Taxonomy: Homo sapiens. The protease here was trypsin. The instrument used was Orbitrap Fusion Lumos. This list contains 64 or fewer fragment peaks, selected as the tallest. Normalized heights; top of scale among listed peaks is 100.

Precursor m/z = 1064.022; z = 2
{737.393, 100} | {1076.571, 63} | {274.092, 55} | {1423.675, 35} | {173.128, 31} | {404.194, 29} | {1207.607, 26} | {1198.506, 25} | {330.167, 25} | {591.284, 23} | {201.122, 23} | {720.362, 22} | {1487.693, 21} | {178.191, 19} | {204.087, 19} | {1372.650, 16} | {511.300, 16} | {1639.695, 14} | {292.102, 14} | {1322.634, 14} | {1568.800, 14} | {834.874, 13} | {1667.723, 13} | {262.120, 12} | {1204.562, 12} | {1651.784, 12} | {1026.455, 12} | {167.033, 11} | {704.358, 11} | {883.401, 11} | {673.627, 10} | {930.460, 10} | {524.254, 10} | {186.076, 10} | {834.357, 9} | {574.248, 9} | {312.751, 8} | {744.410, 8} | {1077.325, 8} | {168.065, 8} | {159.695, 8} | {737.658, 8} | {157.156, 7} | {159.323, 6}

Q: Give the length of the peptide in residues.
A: 18 residues in total.

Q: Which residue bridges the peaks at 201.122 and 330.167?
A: Observed difference: 129.045. Matching residue: glutamate (E). Residue mass: 129.043.

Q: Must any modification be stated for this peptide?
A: No reportable modification.

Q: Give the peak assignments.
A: 511.300 y4+; 737.393 y6+ +PE; 1076.571 y9+ +PEI; 1207.607 y10+ +M; 1322.634 y11+ +D; 1423.675 y12+ +T; 201.122 b2+ +TV; 330.167 b3+ +E; 591.284 b5+ +FN; 704.358 b6+ +L; 1487.693 b13+; 720.362 y6-NH3+; 574.248 b5-NH3+; 1372.650 b12-H2O+; 173.128 a2+; 262.120 internal FN

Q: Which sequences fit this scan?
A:
  TVEFNLTDMPEIPENHLK 99%

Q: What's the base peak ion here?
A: Ion: y6+. m/z: 737.393. Corresponds to the last 6 residues (PENHLK), charge 1+.

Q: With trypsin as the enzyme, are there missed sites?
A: Zero missed sites.

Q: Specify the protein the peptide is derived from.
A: Bestrophin-1 (BEST1, O76090), residues 536 to 553.

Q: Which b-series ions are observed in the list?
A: b2, b3, b5, b6 and b13.